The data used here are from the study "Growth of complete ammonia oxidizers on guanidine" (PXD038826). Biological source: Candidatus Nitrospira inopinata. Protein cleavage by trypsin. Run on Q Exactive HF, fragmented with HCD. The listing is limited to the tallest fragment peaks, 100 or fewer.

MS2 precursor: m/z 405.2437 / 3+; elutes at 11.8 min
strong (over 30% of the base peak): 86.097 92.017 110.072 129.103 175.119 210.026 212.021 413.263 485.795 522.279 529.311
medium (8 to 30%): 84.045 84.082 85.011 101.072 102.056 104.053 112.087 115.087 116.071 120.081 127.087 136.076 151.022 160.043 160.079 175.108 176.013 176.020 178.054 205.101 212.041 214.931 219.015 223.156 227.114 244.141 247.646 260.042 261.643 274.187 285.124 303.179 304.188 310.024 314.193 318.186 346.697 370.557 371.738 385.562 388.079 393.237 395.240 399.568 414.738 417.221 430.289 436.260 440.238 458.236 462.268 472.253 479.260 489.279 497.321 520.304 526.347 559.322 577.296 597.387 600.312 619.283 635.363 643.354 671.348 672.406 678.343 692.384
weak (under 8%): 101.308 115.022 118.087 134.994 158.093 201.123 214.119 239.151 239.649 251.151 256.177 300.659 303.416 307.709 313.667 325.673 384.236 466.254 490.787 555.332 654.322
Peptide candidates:
1. SRVEQAIVRR 99%
Error: +3.4 ppm
Share of listed intensity explained: 34%
Bonds covered: 7 of 9
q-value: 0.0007
Species: Candidatus Nitrospira
Precursor neutral mass: 1212.709 Da
Order taken from the database: S1-R2, V8-R9
Ions assigned: 84.05 Imm-E-H2O; 86.10 Imm-L/I; 101.07 Imm-Q; 102.06 Imm-E; 112.09 Imm-R-NH3; 158.09 y1-NH3; 175.12 y1; 227.11 b2-NH3; 244.14 b2; 300.66 b5++; 307.71 y5++; 314.19 y2-NH3; 371.74 y6++; 399.57 prec-NH3+++; 413.26 y3-NH3; 430.29 y3; 436.26 y7++; 472.25 b4; 485.80 y8++; 520.30 b9++; 526.35 y4-NH3; 555.33 y9-NH3++; 597.39 y5-NH3; 600.31 b5; 643.35 a6; 654.32 b6-NH3; 671.35 b6